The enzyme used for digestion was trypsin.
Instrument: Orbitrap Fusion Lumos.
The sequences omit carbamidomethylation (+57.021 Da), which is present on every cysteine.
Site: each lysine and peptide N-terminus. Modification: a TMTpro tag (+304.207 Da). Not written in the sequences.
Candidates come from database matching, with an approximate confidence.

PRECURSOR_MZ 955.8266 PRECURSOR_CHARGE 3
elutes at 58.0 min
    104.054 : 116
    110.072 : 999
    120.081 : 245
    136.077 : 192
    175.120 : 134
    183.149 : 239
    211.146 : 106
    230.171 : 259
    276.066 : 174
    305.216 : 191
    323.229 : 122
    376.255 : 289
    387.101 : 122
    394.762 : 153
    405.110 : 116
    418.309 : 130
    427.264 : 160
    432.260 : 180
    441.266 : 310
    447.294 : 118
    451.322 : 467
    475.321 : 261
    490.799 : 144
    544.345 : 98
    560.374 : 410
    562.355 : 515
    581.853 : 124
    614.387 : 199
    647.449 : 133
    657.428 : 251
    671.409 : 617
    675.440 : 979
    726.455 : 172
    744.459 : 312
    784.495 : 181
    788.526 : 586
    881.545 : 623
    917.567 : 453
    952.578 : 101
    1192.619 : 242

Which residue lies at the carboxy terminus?
The residue is lysine (K).

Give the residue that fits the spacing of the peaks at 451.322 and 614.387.
The interval measures 163.065 and matches tyrosine (Y), residue mass 163.063.

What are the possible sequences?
{"AVSIIECDMNVDFDAPLGYK": "99%"}

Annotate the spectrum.
| m/z | ion |
|---|---|
| 451.322 | y1 |
| 614.387 | y2 |
| 671.409 | y3 |
| 784.495 | y4 |
| 881.545 | y5 |
| 952.578 | y6 |
| 376.255 | b1 |
| 475.321 | b2 |
| 562.355 | b3 |
| 675.440 | b4 |
| 788.526 | b5 |
| 917.567 | b6 |
| 1192.619 | b8 |
| 544.345 | b3-H2O |
| 657.428 | b4-H2O |
| 647.449 | a4 |
| 183.149 | internal-PL-CO |
| 211.146 | internal-PL |
| 276.066 | internal-CD |
| 387.101 | internal-ECD-H2O |
| 405.110 | internal-ECD |
| 104.054 | M immonium |
| 120.081 | F immonium |
| 136.077 | Y immonium |
| 305.216 | tag ion |

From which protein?
Ubiquitin recognition factor in ER-associated degradation protein 1 (Ufd1, P70362), residues 179 to 198.

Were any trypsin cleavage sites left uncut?
There are none.